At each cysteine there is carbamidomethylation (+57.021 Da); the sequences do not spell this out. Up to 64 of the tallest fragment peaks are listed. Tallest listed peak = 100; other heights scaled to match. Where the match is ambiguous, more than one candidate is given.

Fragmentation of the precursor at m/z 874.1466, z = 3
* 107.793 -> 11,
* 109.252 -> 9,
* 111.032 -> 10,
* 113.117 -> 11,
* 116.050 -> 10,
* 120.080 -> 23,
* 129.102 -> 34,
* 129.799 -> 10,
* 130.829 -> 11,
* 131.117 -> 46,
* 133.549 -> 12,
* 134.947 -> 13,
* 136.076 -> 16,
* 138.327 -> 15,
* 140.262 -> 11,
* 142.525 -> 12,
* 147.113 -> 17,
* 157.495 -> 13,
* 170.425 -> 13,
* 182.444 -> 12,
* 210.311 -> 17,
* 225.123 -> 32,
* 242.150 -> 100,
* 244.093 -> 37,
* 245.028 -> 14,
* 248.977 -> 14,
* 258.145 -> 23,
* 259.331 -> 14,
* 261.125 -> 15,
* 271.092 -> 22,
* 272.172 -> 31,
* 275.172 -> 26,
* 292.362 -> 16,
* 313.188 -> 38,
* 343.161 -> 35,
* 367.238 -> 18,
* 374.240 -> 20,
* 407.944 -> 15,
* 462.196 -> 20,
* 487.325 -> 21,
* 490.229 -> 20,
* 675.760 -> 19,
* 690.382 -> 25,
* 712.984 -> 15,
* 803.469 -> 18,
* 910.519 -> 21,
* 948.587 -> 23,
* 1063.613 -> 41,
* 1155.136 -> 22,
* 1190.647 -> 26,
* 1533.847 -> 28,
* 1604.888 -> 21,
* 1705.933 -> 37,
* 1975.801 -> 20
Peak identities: F immonium at 120.08 | y1-H2O at 129.10 | Y immonium at 136.08 | y1 at 147.11 | b2-NH3 at 225.12 | b2 at 242.15 | y2-NH3 at 258.15 | y2 at 275.17 | b3 at 313.19 | int. DQV at 343.16 | y3 at 374.24 | int. QAFD at 462.20 | y4 at 487.33 | int. FDQV at 490.23 | y8 at 948.59 | y9 at 1063.61 | y13 at 1533.85 | y14 at 1604.89 | y15 at 1705.93
Best candidate: LQAFDQVITAEDLIDGKYLLVQK, 0.99
Formula: C120H194N28O37; Taxon: Prevotella intermedia; Neutral mass: 2619.418 Da

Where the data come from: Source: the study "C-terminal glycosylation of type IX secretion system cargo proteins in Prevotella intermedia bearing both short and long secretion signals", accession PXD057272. Origin (species): Prevotella intermedia ATCC 25611 = DSM 20706. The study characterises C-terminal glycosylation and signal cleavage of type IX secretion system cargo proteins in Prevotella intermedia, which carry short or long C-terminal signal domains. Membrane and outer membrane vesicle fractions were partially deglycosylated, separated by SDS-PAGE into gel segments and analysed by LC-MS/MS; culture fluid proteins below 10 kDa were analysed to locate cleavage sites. Conditions of this sample: strain: ATCC 25611; medium: brain-heart infusion and tryptic soy broth with hemin, vitamin K and cysteine; time: 24 h growth. Proteolysis: trypsin. The peptides were measured on Orbitrap Fusion Lumos.